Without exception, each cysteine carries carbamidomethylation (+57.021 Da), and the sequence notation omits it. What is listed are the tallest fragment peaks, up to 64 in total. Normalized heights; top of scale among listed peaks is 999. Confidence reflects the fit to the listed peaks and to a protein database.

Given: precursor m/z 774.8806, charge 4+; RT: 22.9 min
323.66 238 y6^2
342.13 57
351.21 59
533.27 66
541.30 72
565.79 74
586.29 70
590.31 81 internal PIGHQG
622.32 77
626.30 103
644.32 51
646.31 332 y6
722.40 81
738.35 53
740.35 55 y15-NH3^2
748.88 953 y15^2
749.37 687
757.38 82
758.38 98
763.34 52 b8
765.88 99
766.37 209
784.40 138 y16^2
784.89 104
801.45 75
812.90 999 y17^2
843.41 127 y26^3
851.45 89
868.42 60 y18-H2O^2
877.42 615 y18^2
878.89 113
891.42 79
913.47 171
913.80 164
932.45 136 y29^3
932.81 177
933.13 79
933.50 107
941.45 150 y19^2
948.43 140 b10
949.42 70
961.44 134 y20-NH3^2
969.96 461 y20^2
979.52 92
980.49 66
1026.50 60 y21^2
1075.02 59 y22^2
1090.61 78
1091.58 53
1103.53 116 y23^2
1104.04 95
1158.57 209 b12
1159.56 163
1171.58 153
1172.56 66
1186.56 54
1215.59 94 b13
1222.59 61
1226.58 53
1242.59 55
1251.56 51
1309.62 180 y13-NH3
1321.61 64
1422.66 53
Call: GDEGPIGHQGPIGQEGAP[Oxidation]GRP[Oxidation]GSPGLP[Oxidation]GM[Oxidation]PGR
Confidence in the match: 10%
Alternatives: GDEGPIGHQGPIGQEGAP[Oxidation]GRP[Oxidation]GSPGLPGM[Oxidation]P[Oxidation]GR (10%); GDEGPIGHQGPIGQEGAPGRP[Oxidation]GSP[Oxidation]GLP[Oxidation]GM[Oxidation]PGR (5%); GDEGPIGHQGPIGQEGAPGRP[Oxidation]GSP[Oxidation]GLPGM[Oxidation]P[Oxidation]GR (5%)
Localization is not certain.

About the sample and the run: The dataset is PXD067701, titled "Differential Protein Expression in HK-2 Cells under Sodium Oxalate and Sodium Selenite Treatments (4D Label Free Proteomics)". The analysed material came from Homo sapiens. Conditions of this sample: strain: HK-2; material: cells; treatment: sodium oxalate. The protease here was trypsin. Mass spectrometer: Q Exactive. Fragmentation method: HCD.